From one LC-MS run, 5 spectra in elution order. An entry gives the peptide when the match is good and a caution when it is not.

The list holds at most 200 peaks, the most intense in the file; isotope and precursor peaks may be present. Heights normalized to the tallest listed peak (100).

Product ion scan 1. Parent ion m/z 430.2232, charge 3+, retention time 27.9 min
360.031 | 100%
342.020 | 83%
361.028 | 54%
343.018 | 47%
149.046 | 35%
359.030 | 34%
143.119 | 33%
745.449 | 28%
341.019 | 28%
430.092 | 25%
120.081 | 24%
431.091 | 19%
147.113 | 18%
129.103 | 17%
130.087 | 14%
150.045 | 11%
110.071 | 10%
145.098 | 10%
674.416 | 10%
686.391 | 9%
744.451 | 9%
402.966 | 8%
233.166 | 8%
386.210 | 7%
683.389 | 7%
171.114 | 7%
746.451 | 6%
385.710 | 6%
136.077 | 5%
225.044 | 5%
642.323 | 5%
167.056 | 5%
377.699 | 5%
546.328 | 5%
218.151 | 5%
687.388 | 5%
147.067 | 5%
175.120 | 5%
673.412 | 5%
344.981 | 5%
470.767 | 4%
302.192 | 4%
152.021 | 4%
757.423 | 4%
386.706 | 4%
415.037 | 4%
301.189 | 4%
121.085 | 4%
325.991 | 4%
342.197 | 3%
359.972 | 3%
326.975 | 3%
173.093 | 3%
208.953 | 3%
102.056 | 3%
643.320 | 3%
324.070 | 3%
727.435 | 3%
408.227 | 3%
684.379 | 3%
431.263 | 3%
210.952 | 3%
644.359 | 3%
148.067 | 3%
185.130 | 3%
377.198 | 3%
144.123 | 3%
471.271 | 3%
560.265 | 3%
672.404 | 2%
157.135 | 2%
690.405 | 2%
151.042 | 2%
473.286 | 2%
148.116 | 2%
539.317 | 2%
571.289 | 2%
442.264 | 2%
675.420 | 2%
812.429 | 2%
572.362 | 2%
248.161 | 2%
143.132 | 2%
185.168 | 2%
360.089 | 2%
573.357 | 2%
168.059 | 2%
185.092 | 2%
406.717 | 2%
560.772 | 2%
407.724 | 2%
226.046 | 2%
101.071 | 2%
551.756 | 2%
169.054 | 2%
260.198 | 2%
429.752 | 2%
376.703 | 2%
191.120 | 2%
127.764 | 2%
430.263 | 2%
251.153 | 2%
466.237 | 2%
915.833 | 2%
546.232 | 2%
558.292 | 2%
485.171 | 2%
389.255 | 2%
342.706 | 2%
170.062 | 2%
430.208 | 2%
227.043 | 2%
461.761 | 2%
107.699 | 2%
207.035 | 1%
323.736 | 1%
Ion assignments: 147.113: y_1+; 218.151: y_2+; 571.289: y_5+; 642.323: y_6+; 812.429: y_8+; 406.717: y_8++; 129.103: y_1-H2O+; 130.087: y_1-NH3+; 233.166: a_2+; 102.056: imm E; 110.071: imm H; 120.081: imm F; 121.085: imm F iso1; 148.116: y_1+ iso1; 643.320: y_6+ iso1
Possible peptides:
- FITDGLAHESAK, 50%

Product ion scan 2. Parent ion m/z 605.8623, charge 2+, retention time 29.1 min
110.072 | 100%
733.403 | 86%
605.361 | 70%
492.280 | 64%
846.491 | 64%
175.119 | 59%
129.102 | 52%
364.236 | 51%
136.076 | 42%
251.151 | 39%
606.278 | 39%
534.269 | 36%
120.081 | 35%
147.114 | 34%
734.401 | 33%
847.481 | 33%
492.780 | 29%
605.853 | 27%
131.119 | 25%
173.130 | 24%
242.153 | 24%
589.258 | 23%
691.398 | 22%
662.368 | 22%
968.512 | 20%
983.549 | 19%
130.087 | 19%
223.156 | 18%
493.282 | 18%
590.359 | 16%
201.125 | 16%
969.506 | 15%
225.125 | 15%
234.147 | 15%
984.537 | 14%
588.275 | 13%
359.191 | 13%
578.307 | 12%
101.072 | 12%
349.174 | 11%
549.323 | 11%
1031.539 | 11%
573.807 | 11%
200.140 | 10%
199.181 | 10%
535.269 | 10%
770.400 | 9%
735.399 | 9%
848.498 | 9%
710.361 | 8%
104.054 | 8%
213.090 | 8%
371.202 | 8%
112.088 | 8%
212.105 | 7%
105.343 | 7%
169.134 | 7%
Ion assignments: none made
Possible peptides: not identified

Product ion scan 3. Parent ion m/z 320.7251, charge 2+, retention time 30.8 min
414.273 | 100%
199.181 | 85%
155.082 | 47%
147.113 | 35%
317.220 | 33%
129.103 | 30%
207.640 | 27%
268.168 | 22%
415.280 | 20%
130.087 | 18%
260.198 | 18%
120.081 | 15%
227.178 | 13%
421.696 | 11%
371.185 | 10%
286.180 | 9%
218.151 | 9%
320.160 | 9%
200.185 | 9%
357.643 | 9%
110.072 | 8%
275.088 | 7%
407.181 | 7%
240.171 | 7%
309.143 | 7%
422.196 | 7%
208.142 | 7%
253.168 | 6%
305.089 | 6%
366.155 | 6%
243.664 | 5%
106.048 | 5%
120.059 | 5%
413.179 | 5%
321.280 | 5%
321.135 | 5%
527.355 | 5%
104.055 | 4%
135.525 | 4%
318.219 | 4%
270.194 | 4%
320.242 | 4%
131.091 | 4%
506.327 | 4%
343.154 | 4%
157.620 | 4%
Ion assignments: none made
Possible peptides: none found

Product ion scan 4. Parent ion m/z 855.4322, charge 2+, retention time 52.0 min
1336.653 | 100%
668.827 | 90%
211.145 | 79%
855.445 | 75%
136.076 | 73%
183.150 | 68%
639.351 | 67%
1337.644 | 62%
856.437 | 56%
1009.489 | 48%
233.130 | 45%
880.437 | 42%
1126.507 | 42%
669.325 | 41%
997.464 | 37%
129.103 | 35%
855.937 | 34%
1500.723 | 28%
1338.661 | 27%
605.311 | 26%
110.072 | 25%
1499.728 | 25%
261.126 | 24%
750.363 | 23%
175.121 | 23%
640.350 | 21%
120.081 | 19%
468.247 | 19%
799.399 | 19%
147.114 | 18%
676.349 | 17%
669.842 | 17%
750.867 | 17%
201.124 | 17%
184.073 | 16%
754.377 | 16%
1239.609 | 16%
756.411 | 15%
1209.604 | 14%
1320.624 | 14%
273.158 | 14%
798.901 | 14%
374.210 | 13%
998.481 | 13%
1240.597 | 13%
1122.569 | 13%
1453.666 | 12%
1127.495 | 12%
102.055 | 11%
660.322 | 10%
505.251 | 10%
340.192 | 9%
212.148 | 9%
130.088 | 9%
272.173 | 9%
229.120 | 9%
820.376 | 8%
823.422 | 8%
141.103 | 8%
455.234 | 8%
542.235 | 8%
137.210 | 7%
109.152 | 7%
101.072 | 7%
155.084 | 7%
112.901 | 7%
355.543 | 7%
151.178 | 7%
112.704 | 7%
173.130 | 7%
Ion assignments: none made
Possible peptides: no confident match

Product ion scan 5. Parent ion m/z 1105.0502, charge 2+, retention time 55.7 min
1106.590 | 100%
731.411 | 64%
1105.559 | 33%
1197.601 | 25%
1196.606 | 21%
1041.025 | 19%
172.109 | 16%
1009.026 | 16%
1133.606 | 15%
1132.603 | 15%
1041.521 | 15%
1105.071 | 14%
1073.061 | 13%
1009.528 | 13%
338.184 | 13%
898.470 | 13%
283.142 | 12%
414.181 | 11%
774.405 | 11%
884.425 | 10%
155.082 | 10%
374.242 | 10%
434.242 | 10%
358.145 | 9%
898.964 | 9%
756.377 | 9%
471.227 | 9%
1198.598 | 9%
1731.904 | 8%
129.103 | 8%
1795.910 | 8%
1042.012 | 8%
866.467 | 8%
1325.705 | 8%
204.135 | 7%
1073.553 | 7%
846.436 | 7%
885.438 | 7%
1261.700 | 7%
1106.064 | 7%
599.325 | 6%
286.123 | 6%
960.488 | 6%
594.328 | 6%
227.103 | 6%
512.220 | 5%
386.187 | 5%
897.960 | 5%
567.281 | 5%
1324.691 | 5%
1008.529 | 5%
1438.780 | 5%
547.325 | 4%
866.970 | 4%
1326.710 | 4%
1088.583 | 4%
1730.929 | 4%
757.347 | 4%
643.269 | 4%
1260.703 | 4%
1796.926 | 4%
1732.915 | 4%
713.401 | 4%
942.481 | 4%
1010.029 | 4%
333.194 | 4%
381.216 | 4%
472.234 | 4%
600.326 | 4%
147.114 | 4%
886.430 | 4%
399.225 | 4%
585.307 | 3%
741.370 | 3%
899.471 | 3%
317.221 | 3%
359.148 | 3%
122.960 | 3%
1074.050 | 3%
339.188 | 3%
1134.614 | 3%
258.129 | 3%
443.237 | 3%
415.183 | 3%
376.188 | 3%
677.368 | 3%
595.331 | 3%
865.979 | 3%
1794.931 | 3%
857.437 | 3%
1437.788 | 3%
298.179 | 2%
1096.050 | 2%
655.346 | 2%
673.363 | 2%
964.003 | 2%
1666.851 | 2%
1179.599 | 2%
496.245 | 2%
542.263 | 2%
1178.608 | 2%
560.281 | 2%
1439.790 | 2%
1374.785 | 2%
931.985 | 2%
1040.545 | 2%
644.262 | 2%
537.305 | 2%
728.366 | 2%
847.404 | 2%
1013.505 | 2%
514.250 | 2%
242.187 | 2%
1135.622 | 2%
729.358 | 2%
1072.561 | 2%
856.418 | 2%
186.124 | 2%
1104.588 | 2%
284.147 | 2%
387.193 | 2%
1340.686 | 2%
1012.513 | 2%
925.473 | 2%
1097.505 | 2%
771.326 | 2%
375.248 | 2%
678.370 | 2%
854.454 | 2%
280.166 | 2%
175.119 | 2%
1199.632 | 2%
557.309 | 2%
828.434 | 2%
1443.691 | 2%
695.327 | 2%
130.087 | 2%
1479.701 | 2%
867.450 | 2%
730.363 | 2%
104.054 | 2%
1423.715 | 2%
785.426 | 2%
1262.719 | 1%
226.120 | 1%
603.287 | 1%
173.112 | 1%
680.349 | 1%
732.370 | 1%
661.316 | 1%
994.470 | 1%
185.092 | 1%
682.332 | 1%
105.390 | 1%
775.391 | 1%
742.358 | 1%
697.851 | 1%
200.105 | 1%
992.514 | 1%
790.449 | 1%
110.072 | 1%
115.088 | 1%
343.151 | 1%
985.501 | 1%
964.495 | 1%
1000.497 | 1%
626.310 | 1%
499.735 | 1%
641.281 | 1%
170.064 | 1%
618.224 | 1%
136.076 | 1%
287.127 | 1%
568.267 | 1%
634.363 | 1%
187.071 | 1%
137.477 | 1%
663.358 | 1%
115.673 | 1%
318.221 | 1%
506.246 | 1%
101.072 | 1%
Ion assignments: none made
Possible peptides: no reliable match

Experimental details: Species: Saccharomyces cerevisiae. Conditions of this sample: material: mitochondria; genotype: fmp40 deletion; method: Orbitrap Exploris 480, DDA positive mode. The peptides come from proteins digested with trypsin. Fragmentation was done with HCD.